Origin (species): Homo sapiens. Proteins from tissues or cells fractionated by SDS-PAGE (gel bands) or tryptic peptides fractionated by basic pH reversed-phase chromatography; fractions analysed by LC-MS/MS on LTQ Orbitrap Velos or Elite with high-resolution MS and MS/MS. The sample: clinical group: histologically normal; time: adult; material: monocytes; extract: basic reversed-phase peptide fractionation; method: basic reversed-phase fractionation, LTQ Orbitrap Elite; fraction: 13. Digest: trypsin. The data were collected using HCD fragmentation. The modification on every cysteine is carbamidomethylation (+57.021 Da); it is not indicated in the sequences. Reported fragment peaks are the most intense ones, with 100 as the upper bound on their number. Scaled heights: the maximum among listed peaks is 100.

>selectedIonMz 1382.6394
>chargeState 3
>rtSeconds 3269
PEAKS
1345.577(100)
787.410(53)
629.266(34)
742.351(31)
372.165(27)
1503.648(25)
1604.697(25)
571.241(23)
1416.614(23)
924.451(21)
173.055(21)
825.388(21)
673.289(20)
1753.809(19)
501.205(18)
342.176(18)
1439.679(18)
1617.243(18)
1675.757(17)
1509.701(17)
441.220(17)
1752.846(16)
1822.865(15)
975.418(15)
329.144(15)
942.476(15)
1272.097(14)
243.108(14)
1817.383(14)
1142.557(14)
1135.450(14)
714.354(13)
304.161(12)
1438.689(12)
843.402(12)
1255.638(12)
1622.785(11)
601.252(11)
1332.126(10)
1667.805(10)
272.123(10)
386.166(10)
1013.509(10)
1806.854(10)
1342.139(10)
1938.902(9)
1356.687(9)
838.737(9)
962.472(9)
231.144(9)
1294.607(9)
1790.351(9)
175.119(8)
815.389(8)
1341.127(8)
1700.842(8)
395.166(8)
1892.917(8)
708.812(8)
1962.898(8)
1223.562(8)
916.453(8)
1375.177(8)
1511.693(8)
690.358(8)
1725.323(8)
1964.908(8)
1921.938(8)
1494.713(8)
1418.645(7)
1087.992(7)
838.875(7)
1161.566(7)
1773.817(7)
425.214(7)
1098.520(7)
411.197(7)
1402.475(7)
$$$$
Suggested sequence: [Carbamyl]-EVGGQGAGNTGGLEPVHPASLPDSSLATSAPLCCTLCHER
Probability correct: 99%
Modifications: carbamylation on the N-terminus | Molecular formula: C170H273N53O62S3 | Theoretical neutral mass: 4144.9001 Da | Mass error: -0.9 ppm | Matched intensity: 46% | Bond coverage: 23 of 39 | Protein: Interferon regulatory factor 2-binding protein 2 (IRF2BP2, Q7Z5L9) | Position in protein: 473-512 | Organism: Homo sapiens | Order not fixed by the main ion series: Q5-G6, G8-E14, P15-H17, A19-L21, P22-D23, S24-L26, P31-L32, T35-L36
Peak assignments: 173.055 -> b1; 175.119 -> y1; 243.108 -> internal GGQ; 272.123 -> b2; 304.161 -> y2; 329.144 -> b3; 342.176 -> internal VGGQ; 386.166 -> b4; 441.220 -> y3; 571.241 -> b6; 601.252 -> y4; 673.289 -> y10++; 708.812 -> y11++; 815.389 -> y6; 975.418 -> y7; 1087.992 -> y19++; 1135.450 -> y8; 1223.562 -> y22++; 1272.097 -> y23++; 1332.126 -> y24-NH3++; 1345.577 -> y10; 1416.614 -> y11; 1438.689 -> y26++; 1494.713 -> y27-NH3++; 1503.648 -> y12; 1604.697 -> y13; 1675.757 -> y14; 1752.846 -> y33++; 1753.809 -> b19-H2O; 1962.898 -> y17